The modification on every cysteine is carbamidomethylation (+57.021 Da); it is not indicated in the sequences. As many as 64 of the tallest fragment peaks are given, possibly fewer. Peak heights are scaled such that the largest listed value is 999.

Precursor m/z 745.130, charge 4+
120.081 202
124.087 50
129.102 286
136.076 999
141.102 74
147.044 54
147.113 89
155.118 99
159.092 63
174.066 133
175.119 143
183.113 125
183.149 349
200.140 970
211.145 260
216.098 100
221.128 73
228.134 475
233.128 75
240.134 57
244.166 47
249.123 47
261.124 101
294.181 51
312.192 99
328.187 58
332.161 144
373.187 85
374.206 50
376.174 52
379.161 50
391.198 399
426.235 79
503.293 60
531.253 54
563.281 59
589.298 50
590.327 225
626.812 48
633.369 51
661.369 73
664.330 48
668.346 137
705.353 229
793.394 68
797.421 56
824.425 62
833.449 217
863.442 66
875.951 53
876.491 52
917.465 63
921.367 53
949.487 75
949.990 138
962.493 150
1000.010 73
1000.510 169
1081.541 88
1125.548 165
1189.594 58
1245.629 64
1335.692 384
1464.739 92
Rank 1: NLYPLTNYTFGTKEPLYEKDSSVAAR
Confidence: 99%
Molecular formula: C135H205N33O43
Calculated monoisotopic mass: 2976.4869 Da
Intensity explained: 78%
Protein: Cleavage and polyadenylation specificity factor subunit 5 (NUDT21, O43809)
Protein positions: 38-63
Species: Homo sapiens
Order not fixed by the main ion series: N1-L2, L5-N7, G11-K13, P15-L16, S22-A25
Explained peaks: {"120.081": "F immonium", "136.076": "Y immonium", "175.119": "y1", "183.149": "internal PL-CO", "200.140": "a2", "211.145": "internal PL", "216.098": "internal TN", "221.128": "internal TF-CO", "228.134": "b2", "233.128": "internal YP-CO", "249.123": "internal TF", "261.124": "internal YP", "294.181": "internal PLT-H2O", "312.192": "internal PLT", "373.187": "b3-H2O", "374.206": "internal LYP", "379.161": "internal TNY", "391.198": "b3", "426.235": "internal PLTN", "503.293": "y5", "563.281": "y10 2+", "589.298": "internal PLTNY", "590.327": "y6", "668.346": "y12 2+", "705.353": "y7", "833.449": "y8", "875.951": "y16 2+", "917.465": "y24 3+", "949.487": "y17 2+", "949.990": "y17 2+ isotope", "962.493": "y9", "1000.010": "y18 2+", "1000.510": "y18 2+ isotope", "1081.541": "y19 2+", "1125.548": "y10", "1245.629": "y22 2+", "1335.692": "y12", "1464.739": "y13"}

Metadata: Taxon: Homo sapiens. Fragmented by HCD.